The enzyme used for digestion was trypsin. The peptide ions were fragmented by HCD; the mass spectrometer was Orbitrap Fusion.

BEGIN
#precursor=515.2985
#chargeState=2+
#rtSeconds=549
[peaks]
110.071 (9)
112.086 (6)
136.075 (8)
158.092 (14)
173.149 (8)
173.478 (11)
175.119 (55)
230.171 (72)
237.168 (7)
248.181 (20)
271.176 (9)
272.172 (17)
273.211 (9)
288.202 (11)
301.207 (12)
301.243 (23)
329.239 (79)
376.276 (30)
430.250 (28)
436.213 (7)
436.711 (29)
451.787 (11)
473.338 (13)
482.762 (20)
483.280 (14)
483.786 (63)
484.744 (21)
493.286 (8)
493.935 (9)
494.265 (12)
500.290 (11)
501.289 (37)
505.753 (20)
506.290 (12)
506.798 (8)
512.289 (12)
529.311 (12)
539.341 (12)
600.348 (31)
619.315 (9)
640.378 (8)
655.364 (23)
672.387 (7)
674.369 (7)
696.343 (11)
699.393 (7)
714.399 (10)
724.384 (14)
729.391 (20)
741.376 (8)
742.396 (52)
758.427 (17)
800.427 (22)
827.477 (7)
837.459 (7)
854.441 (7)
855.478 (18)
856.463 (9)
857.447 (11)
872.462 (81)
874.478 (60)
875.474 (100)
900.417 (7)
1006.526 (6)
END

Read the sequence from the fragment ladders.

For the precursor at m/z 515.2985 in charge state 2+, the neutral mass is 1028.582 Da.

Take water plus a proton (19.018) as the start and read the y series from the C-terminus:
y1 175.119: +156.101 = R
y2 288.202: +113.083 = L/I
y 529.311: +241.109 = a gap (residues unknown)
y 600.348: +71.037 = A
y 729.391: +129.043 = E
What remains between the final y ion and the whole peptide (MH+)? 300.20 = A with the terminal +229.16

The b-ion series, read from the N-terminus, with a start of 1.007 (one proton):
b1 301.207: +300.200 = A with the terminal +229.16
b2 430.250: +129.043 = E
b3 501.289: +71.039 = A
b5 655.364: +154.075 = possibly G + P
b6 742.396: +87.032 = S
b7 855.478: +113.082 = L/I
Gap between the last b ion and the whole peptide (MH+, less water): 156.10 = R

Partial sequence: (+229.16)-AEA<gap 154.075>SLR. Read L as L or I.

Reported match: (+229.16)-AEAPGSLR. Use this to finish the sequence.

154.075 Da is PG, whose residues add up to 154.074.
The whole peptide comes to 1028.582 Da, against 1028.582 measured.

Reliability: almost certain
Matched peaks: y1 at 175.119; y2 at 288.202; y5 at 529.311; y6 at 600.348; y7 at 729.391; b1 at 301.207; b2 at 430.250; b3 at 501.289; b5 at 655.364; b6 at 742.396; b7 at 855.478; y1-NH3 at 158.092; y2-NH3 at 271.176; y5-NH3 at 512.289; b3-H2O at 483.280; b6-H2O at 724.384; a1 at 273.211; a6 at 714.399; precursor-H2O++ at 506.290; imm. R-NH3 at 112.086; cleaved tag at 230.171